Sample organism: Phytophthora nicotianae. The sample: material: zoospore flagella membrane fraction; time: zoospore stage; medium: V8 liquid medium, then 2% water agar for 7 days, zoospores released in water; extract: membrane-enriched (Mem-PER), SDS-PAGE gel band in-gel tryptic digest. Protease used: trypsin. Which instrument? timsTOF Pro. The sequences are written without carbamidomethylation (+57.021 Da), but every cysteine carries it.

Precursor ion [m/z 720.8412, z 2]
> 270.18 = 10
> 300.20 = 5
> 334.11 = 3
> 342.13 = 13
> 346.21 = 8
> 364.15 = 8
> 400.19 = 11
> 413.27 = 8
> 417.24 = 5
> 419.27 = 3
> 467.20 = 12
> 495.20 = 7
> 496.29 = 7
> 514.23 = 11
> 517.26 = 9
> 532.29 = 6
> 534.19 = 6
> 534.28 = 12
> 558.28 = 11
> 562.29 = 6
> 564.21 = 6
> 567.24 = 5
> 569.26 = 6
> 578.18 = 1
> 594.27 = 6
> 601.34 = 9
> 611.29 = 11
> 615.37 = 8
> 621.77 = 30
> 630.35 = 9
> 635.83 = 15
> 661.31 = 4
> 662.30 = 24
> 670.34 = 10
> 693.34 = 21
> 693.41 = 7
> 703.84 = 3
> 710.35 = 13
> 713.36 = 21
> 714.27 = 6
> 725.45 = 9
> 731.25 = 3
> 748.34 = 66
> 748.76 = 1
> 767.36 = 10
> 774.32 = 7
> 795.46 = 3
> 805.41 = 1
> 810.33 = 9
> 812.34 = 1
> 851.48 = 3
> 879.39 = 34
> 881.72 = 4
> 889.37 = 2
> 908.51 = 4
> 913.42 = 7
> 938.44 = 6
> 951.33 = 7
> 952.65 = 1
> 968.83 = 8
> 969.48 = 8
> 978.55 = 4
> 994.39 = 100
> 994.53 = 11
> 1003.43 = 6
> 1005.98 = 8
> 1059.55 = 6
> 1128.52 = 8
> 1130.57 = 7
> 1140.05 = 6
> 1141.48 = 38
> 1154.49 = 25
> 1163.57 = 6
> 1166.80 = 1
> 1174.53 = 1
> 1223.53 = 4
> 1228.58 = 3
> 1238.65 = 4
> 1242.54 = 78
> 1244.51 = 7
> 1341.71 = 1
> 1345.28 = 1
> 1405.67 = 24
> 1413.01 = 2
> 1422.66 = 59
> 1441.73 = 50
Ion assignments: 346.21 = y4, 417.24 = y5 +A, 661.31 = y7 +ED, 748.34 = y8 +S, 879.39 = y9 +M, 1141.48 = y11 +FD, 1242.54 = y12 +T, 621.77 = y12^2, 300.20 = b3 +VVT, 562.29 = b5 +FD, 693.34 = b6 +M, 1223.53 = b12, 662.30 = y13-H2O^2, 334.11 = DMS internal, 364.15 = TFD internal
Peptide call: VVTFDMSEDAGAAK
Posterior probability: 99%
Modified residues: none | Calculated mass: 1439.6602 Da | Mass error: +5.3 ppm | Precursor neutral mass: 1439.668 Da | Order not shown by the fragments: F4-D5, E8-D9, G11-A12, A13-K14